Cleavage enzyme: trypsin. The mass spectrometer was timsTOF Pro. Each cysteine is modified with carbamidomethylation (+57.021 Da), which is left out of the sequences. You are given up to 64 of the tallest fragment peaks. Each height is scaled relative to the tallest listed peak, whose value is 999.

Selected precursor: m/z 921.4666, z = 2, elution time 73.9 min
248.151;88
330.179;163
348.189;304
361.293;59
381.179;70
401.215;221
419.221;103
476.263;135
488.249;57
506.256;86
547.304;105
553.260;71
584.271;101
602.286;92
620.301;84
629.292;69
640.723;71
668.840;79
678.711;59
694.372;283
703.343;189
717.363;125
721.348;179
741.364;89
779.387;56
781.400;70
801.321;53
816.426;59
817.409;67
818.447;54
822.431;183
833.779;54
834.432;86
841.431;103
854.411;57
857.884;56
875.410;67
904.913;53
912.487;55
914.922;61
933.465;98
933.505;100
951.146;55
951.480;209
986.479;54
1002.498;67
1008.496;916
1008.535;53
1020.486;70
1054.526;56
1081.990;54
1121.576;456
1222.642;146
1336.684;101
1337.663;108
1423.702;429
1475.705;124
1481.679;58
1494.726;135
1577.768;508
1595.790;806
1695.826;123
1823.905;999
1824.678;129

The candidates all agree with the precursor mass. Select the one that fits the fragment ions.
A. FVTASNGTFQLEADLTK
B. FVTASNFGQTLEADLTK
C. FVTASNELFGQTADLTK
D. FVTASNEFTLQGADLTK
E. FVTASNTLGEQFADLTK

Choose E, FVTASNTLGEQFADLTK.

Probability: 0.99
Explained peaks: b3-H2O+ 330.179, b3+ 348.189, b4-H2O+ 401.215, b4+ 419.221, y4+ 476.263, b5-H2O+ 488.249, b5+ 506.256, y5+ 547.304, b6-H2O+ 602.286, b6+ 620.301, y12++ 668.840, y6+ 694.372, b7-H2O+ 703.343, b7+ 721.348, b8-H2O+ 816.426, b8-NH3+ 817.409, y7+ 822.431, b8+ 834.432, y8-H2O+ 933.465, y8+ 951.480, b10-H2O+ 1002.498, y9+ 1008.496, b10+ 1020.486, y10+ 1121.576, y11+ 1222.642, y12+ 1336.684, y13+ 1423.702, b14+ 1481.679, y14+ 1494.726, b15-NH3+ 1577.768, y15+ 1595.790, b16+ 1695.826